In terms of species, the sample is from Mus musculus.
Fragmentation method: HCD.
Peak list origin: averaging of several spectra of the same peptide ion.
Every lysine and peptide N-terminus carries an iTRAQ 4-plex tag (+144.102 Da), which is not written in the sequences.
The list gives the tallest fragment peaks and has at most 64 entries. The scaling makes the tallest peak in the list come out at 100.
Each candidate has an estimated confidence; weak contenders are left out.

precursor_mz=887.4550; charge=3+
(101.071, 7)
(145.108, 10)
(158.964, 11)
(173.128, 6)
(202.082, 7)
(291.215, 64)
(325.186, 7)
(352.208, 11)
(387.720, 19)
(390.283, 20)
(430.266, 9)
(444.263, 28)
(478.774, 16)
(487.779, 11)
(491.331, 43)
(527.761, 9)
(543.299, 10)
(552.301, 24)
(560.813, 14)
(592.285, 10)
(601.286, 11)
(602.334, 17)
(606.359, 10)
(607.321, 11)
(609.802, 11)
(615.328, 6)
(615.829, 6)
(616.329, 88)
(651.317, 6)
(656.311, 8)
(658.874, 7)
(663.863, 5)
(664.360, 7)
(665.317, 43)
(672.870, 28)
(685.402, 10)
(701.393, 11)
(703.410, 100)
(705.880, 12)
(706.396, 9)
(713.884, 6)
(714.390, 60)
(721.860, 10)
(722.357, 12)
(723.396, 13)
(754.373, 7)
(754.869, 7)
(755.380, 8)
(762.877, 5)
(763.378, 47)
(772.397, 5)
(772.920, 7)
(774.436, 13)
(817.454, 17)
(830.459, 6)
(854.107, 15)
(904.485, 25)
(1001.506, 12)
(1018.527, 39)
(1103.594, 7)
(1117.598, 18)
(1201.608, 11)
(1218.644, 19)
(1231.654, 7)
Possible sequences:
#1 SKSNS[Phospho]LSEQLTVNSNPDTVK (55%)
#2 S[Phospho]KSNSLSEQLTVNSNPDTVK (25%)
#3 SKS[Phospho]NSLSEQLTVNSNPDTVK (15%)
Protein match: FK506-binding protein 15 (Fkbp15, Q6P9Q6); Location: 340-359
Assigned peaks under the best match: 291.215 [y1], 390.283 [y2], 491.331 [y3], 606.359 [y4], 703.410 [y5], 352.208 [y5^2], 817.454 [y6], 904.485 [y7], 1018.527 [y8], 1117.598 [y9], 1218.644 [y10], 601.286 [b8^2], 665.317 [b9^2], 721.860 [b10^2], 685.402 [y5-H2O], 1001.506 [y8-NH3], 774.436 [b5-H3PO4], 387.720 [b5-H3PO4^2], 444.263 [b6-H3PO4^2], 487.779 [b7-H3PO4^2], 527.761 [b7-H2O^2], 1103.594 [b8-H3PO4], 552.301 [b8-H3PO4^2], 592.285 [b8-H2O^2], 1231.654 [b9-H3PO4], 616.329 [b9-H3PO4^2], 656.311 [b9-H2O^2], 672.870 [b10-H3PO4^2], 723.396 [b11-H3PO4^2], 763.378 [b11-H2O^2], 202.082 [SN internal], 101.071 [imm(Q)], 145.108 [whole tag], 722.357 [b10^2 isotope]